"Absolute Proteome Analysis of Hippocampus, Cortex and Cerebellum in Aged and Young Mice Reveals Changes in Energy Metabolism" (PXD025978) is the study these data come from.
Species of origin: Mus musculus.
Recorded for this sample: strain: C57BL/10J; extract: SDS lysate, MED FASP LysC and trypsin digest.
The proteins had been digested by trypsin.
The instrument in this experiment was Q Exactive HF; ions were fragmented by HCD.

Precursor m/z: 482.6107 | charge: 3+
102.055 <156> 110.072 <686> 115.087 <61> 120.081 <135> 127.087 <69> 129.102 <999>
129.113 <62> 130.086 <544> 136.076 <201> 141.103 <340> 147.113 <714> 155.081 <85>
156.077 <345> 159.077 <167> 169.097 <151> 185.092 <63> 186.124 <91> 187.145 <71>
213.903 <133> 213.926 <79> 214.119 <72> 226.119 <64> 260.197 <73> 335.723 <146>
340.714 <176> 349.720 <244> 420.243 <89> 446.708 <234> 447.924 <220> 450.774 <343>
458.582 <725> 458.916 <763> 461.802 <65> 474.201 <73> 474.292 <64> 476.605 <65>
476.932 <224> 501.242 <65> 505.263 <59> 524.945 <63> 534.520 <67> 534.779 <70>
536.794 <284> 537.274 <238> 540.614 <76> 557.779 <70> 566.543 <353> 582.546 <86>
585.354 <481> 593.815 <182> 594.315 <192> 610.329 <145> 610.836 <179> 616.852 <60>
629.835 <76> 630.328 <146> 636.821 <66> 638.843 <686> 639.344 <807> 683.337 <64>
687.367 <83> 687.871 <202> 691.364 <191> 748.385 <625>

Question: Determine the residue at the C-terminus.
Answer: K, lysine.

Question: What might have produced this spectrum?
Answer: NVRSKIGSTENLK (near certain, 99%)

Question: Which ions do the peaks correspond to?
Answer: y1 at 147.113, y2 at 260.197, y6 at 691.364, y7 at 748.385, y11^2+ at 616.852, b2 at 214.119, b5 at 585.354, b6^2+ at 349.720, b10^2+ at 536.794, b11^2+ at 593.815, y1-18 at 129.102, y1-17 at 130.086, b6-18^2+ at 340.714, a2 at 186.124, prec-18^3+ at 476.605, prec-17^3+ at 476.932, E immonium at 102.055, R immonium at 129.113, b11^2+ 13C at 594.315

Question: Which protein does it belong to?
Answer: Microtubule-associated protein tau (Mapt, P10637), residues 547 to 559.

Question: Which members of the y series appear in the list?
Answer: y1, y2, y6, y7 and y11.

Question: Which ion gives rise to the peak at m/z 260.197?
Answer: You are looking at y2 at m/z 260.197, which corresponds to the last 2 residues (LK), charge 1+.